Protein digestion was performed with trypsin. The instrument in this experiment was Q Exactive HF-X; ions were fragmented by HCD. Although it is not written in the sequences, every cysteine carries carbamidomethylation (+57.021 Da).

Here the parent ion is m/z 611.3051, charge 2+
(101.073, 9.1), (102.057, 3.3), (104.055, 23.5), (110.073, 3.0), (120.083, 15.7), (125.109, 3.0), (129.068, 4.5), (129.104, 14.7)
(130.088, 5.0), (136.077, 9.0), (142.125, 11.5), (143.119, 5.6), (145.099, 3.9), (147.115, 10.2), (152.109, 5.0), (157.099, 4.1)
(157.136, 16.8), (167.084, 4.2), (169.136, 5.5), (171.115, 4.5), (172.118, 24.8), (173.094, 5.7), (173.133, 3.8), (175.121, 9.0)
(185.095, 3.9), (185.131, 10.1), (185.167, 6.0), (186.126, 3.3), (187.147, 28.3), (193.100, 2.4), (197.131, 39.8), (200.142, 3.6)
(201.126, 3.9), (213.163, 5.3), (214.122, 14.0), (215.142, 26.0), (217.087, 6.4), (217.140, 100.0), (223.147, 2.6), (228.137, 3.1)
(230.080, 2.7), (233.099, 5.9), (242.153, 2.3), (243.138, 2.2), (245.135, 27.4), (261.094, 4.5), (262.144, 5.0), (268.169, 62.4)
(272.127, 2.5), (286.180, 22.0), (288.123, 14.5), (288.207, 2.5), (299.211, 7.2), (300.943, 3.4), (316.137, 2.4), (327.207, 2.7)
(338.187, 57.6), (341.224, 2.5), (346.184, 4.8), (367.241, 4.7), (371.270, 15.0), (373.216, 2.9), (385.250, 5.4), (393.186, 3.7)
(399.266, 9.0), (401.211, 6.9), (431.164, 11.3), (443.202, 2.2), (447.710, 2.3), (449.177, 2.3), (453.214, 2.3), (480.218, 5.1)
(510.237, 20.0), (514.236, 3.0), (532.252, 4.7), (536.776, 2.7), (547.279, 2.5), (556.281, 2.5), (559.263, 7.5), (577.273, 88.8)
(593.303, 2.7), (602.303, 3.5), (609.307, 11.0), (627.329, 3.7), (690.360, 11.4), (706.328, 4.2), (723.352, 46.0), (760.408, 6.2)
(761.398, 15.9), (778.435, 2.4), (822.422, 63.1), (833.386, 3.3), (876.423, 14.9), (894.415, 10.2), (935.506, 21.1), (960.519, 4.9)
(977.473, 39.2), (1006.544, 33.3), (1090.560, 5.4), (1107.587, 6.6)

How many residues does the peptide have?
The peptide has 11 residues.

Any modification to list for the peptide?
Nope.

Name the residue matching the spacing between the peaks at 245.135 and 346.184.
The distance between the peaks is 101.049, which fits the residue mass of threonine (T), 101.048.

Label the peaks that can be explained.
Imm-M 104.06, y1-H2O 129.10, y1-NH3 130.09, y1 147.12, a2 217.14, b2 245.14, y2 262.14, TDA internal 288.12, PSM internal 316.14, b3 346.18, y3 393.19, LTDA internal 401.21, PSMD internal 431.16, b4-H2O 443.20, y4 480.22, b5-H2O 514.24, b5 532.25, y10-H2O++ 536.78, y5-H2O 559.26, y5 577.27, p-H2O++ 602.30, b6-H2O 627.33, y6 690.36, y7 761.40, y8 876.42, y9 977.47, y10 1090.56

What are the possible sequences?
MLTDAIPSMDK [0.99]
Probable co-eluting peptide: LTAIVNVGDYR/2 at m/z 610.84, with y1 175.12, b2 215.14, b3 286.18, y2 338.19, b4 399.27, y3 453.21, y4 510.24, y5 609.31, y6 723.35, y7 822.42, y8 935.51, y9 1006.54, y10 1107.59